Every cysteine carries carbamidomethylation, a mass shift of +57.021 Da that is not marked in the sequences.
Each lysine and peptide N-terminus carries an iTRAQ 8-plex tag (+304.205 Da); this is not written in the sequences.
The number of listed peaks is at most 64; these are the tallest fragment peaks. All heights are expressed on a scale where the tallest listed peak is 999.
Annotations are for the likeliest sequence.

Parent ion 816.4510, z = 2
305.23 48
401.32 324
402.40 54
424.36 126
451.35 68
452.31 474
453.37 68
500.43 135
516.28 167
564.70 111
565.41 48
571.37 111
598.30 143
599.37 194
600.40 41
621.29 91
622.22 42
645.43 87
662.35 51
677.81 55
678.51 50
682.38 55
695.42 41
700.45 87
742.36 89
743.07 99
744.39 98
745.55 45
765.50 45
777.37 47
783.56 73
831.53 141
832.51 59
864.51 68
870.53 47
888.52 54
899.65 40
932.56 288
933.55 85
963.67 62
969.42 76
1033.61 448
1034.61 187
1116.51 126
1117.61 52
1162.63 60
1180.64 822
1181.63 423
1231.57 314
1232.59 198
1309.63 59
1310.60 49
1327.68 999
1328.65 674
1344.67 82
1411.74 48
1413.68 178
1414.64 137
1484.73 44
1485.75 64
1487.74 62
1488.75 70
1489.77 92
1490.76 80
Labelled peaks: 401.32 y3, 402.40 y3 13C, 424.36 a1, 452.31 b1, 453.37 b1 13C, 516.28 y4, 571.37 a2, 599.37 b2, 600.40 b2 13C, 645.43 y5, 682.38 b3-H2O, 700.45 b3, 744.39 y6, 745.55 y6 13C, 783.56 b4-H2O, 831.53 y7, 832.51 y7 13C, 870.53 b5-H2O, 888.52 b5, 932.56 y8, 933.55 y8 13C, 1033.61 y9, 1034.61 y9 13C, 1116.51 b7, 1117.61 b7 13C, 1162.63 y10-H2O, 1180.64 y10, 1181.63 y10 13C, 1231.57 b8, 1232.59 b8 13C, 1344.67 b9
Peptide call: FFTTSVEDLLR (99%)
Modified residues: only the fixed ones
Chemical formula: C68[13C]7H118N17[15N]O22
Intensity explained: 58%
Cleavages seen: 9 of 10
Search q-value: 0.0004
Protein match: Nesprin-2 (Syne2, A0A8I5ZNW6)
Location: 5702-5712
Measured neutral mass: 1630.887 Da
Residues whose order the peaks leave open: L10-R11

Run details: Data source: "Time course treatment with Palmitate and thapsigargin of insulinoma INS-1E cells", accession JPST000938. Organism of origin: Rattus rattus. Sample details: material: INS-1E insulinoma cells; strain: INS-1E. The digest was prepared with trypsin. Instrument and fragmentation method: LTQ Orbitrap Velos, CID. The fragment scans are low resolution (about ±0.5 m/z).